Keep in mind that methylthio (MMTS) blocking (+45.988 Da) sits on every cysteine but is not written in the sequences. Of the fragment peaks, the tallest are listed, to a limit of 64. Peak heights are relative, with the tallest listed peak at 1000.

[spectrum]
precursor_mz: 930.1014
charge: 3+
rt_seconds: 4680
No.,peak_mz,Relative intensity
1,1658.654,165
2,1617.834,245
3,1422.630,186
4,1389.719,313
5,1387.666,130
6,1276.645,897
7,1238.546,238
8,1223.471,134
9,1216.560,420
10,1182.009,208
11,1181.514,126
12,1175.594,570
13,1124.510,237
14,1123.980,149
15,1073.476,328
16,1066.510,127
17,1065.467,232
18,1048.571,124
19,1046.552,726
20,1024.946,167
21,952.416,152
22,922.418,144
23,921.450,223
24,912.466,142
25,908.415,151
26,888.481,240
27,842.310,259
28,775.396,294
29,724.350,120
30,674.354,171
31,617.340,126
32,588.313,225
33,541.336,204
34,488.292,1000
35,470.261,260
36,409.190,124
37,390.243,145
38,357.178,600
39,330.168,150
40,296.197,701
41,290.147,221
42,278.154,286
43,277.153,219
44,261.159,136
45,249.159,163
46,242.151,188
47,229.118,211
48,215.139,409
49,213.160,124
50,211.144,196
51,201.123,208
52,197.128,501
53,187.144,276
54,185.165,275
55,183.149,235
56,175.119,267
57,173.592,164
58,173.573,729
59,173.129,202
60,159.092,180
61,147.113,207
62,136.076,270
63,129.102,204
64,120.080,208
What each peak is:
120.080,Imm-F
129.102,y1-H2O
147.113,y1
159.092,Imm-W
187.144,a2
197.128,b2-H2O
215.139,b2
278.154,y2
296.197,b3-H2O
330.168,internal-IDT
488.292,y4
1024.946,y17++
1065.467,y8
1073.476,y18++
1123.980,y19++
1181.514,y20++
1182.009,y20++ isotope
Best candidate: LTVIDTPGFGDHINNENCWQPIMK (strong)
Modified residues: only the fixed ones
Molecular formula: C122H186N32O37S3
Calculated monoisotopic mass: 2787.2819 Da
Precursor mass error: +0.2 ppm

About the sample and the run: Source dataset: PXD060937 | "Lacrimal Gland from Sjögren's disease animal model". Sample species: Mus musculus. Experimental condition: material: lacrimal gland; strain: NOR/LtJ (NOD-derived); health: Sjögren's disease model (dry eye); time: 38 weeks of age; extract: urea lysate, S-Trap tryptic digest. Digested with trypsin. Tandem mass spectra were obtained on Orbitrap Fusion ETD by means of HCD fragmentation.